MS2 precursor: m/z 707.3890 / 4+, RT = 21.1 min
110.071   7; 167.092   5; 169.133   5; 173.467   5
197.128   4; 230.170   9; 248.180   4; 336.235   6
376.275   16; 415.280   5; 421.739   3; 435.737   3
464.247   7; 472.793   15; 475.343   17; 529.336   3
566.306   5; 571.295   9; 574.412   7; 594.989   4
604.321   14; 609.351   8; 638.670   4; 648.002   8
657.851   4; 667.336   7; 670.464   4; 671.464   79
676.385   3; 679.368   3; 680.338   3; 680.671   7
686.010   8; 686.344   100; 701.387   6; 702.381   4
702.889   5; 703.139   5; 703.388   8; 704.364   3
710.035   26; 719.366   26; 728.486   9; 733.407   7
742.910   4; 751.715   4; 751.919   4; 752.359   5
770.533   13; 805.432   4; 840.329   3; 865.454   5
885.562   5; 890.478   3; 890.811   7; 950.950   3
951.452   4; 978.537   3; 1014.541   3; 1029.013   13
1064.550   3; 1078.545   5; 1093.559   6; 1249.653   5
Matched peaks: 110.071: immonium H, 169.133: internal VP-CO, 197.128: internal VP, 230.170: tag ion, 336.235: y4 2+, 376.275: y1, 415.280: b3 2+, 472.793: b4 2+, 475.343: y2, 529.336: b5 2+, 566.306: b10 3+, 574.412: y3, 604.321: b11 3+, 609.351: b6 2+, 648.002: b12 3+, 671.464: y4, 686.344: b13 3+, 701.387: b8 2+, 702.889: precursor-H2O 4+, 703.139: precursor-NH3 4+, 703.388: precursor-NH3 4+ isotope, 719.366: b14 3+, 742.910: b9-H2O 2+, 751.715: b15 3+, 751.919: b9 2+, 770.533: y5, 805.432: y12 2+, 885.562: y6, 1029.013: b13 2+, 1078.545: b14 2+
Possible sequences:
1) [+229.1629]-K[+229.1629]LEDLC[+57.0215]PSTH[+57.0215]NMDVPVVK[+229.1629]: 80%
2) [+229.1629]-K[+229.1629]LEDLC[+57.0215]PSTHNM[+57.0215]DVPVVK[+229.1629]: 5%
Protein: Eukaryotic translation initiation factor 5A (CTHT_0029800, G0S8G5)
Position in protein: 72-89
Precursor neutral mass: 2825.527 Da

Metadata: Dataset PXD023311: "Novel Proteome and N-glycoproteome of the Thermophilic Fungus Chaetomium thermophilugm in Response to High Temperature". Taxon: Thermochaetoides thermophila. Sample details: strain: CGMCC 3.17990; material: mycelium; medium: CCM medium; time: 3 days growth; temperature: 30, 50 and 55 °C mixed in one TMT set; fraction: 5. Proteolysis: trypsin. The peptide ions were fragmented by HCD; the mass spectrometer was Q Exactive Plus.